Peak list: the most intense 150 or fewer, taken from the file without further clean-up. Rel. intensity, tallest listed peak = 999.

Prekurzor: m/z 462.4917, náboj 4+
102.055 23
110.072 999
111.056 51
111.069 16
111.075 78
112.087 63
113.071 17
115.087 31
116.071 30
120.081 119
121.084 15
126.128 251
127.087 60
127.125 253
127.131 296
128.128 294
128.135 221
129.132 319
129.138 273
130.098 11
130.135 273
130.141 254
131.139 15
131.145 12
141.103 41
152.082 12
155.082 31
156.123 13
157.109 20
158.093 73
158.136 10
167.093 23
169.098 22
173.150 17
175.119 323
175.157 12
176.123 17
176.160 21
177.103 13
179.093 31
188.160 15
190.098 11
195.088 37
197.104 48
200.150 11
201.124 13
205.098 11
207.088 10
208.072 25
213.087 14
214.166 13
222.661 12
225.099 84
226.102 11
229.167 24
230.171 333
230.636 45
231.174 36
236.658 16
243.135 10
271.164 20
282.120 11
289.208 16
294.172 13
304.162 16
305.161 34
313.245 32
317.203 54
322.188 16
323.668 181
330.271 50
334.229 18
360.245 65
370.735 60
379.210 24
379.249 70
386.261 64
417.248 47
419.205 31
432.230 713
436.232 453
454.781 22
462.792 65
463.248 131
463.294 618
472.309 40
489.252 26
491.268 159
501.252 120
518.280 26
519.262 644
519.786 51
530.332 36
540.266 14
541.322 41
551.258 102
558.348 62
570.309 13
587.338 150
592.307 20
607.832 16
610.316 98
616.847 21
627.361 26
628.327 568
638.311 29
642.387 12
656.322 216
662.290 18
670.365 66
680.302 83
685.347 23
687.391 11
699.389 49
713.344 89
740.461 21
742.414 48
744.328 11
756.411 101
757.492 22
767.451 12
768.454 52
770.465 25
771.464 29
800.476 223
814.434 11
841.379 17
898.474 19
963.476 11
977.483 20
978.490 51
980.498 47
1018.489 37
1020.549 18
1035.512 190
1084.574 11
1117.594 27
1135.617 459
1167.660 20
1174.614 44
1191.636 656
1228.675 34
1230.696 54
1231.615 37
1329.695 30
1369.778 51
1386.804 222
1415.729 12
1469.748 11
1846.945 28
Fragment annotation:
ion	m/z
y1 +R	175.119
y2 +F	322.188
y3 +G	379.210
y4 +G	436.232
y5 +D	551.258
y6 +E	680.302
y9 +GPK[+229.1629]	1191.636
y11 +SH	1415.729
b1 +[+229.1629]-S	317.203
b2 +D	432.230
b3 +S	519.262
b4 +H	656.322
b5 +G	713.344
b7 +PK[+229.1629]	1167.660
y1-H2O	157.109
y1-NH3	158.093
y2-NH3	305.161
y4-NH3	419.205
y6-H2O	662.290
y8-NH3	1117.594
y9-NH3	1174.614
b3-H2O	501.252
b4-H2O	638.311
a1	289.208
a3	491.268
a4	628.327
a5	685.347
prec	1846.945
GP-CO internal	127.087
GP internal	155.082
HG-CO internal	167.093
GF-CO internal	177.103
HG internal	195.088
SH-CO internal	197.104
GF internal	205.098
SH-H2O internal	207.088
SH internal	225.099
SHG internal	282.120
PK[+229.1629]ED internal	699.389
PK[+229.1629]EDG internal	756.411
imm E	102.055
imm H	110.072
imm R-NH3	112.087
imm F	120.081
tag ion	230.171
reporter	126.128
reporter	127.125
reporter	127.131
reporter	128.128
reporter	128.135
reporter	129.132
reporter	129.138
reporter	130.135
reporter	130.141
reporter	131.139
reporter	131.145
imm H isotope	111.075
imm F isotope	121.084
y1 isotope	176.123
SH internal isotope	226.102
tag ion isotope	231.174
Proposed sequence: [+229.1629]-SDSHGPK[+229.1629]EDGGFR - firm
Elemental formula: C73[13C]8H125N21[15N]2O26
Calculated mass: 1845.9375 Da
Explained intensity: 67%
Cleavages seen: 11 of 12
Protein: Cytoskeleton-associated protein 4 (CKAP4, Q07065)
Species: Homo sapiens
Residues whose order the peaks leave open: P6-K7

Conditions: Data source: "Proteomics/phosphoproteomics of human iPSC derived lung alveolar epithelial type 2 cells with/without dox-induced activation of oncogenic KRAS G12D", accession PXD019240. Species of origin: Homo sapiens. Sample details: strain: iPSC line with NKX2-1 GFP and SFTPC tdTomato reporters; material: iPSC-derived alveolar epithelial type 2 cells; genotype: doxycycline-inducible KRAS G12D in AAVS1; extract: whole proteome; tmt mix: doxycycline vs vehicle. Protein digestion was performed with trypsin. Data acquired on Q Exactive HF-X. Processing: isotope clusters collapsed and converted to charge 1; other peaks left as measured.